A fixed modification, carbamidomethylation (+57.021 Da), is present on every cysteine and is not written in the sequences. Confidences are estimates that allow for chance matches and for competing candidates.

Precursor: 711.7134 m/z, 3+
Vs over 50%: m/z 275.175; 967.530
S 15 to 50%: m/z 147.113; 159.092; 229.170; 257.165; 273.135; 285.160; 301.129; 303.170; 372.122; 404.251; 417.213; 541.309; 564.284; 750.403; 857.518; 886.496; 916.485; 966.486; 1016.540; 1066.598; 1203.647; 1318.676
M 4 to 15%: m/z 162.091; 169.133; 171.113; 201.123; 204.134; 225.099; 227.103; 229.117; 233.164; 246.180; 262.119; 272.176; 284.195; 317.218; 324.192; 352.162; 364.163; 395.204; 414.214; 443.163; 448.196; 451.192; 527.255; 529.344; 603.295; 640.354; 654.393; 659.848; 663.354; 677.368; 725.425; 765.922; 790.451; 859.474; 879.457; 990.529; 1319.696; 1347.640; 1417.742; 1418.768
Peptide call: [Acetyl]-LFNWIVDHVNQALHSAVK
Conf.: 80%
Alternatives: none close
Fragment annotation: a2 275.18; y9 967.53; b3 417.21; b2 303.17; internal NW 301.13; y4 404.25; b2-H2O 285.16; y5 541.31; imm. W 159.09; y1 147.11; y10 1066.60; internal NW-CO 273.14; y12 1318.68; y11 1203.65; y6 654.39; internal VDH 352.16; internal AV 171.11; internal NWI 414.21; y12++ 659.85; y3 317.22; internal HS 225.10; internal FN 262.12; y2 246.18; y13 1417.74; y7 725.43; y14++ 765.92; internal HSAV 395.20; b4 603.30; internal FNW 448.20

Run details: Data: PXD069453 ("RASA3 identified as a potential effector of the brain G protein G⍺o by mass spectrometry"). Material from Mus musculus was analysed. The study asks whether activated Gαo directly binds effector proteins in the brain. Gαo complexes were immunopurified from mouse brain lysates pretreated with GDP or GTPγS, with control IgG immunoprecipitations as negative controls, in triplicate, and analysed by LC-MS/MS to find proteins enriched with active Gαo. Conditions of this sample: material: whole brain lysate immunoprecipitate; treatment: anti-Gαo IP, GDP; dose: 100 µM nucleotide; extract: gel plug in-gel tryptic digest. Digestion of the proteins employed trypsin. Fragmentation by HCD; spectra measured on Q Exactive Plus.